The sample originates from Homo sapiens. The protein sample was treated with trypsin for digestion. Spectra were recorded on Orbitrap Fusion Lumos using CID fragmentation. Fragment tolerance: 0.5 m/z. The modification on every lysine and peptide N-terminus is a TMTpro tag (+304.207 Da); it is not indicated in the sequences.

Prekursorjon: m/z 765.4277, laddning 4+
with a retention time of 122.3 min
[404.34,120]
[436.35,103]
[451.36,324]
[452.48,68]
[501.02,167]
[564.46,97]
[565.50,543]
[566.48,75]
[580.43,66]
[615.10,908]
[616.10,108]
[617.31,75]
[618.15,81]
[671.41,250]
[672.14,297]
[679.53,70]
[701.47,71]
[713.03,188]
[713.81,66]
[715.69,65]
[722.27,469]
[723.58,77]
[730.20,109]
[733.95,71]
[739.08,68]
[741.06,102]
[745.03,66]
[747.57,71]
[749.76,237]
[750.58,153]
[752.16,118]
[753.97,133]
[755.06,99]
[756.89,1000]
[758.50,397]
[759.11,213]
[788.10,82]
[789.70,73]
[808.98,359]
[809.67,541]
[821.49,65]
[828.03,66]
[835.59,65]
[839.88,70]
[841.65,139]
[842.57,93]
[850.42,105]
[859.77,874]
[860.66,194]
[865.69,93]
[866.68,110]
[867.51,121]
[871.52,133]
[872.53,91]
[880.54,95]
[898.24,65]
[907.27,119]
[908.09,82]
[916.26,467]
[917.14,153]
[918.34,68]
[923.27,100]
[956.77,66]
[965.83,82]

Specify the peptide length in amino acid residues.
Residues: 23.

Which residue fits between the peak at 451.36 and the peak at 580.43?
The spacing of 129.07 matches glutamate (E), whose residue mass is 129.04.

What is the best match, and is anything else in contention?
  VPAEGLEEVLTTPETVLTGHTEK (very high, 99%)

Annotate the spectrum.
y1 (451.36) | y2 (580.43) | y12^2+ (808.98) | y13^2+ (859.77) | y14^2+ (916.26) | y15^2+ (965.83) | b1 (404.34) | b4 (701.47) | b6 (871.52) | b8^2+ (565.50) | b11^2+ (722.27) | b11-18^2+ (713.03) | b5 or y11^2+ (758.50) | y1 iso1 (452.48) | b6 iso1 (872.53)

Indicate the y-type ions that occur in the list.
y1, y2, y12, y13, y14 and y15.

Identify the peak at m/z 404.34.
At m/z 404.34 the ion is b1, which denotes the first residue (V), charge 1+.

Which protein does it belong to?
Coronin-7 (CORO7, P57737), residues 574 to 596.

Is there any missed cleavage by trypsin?
Zero missed sites.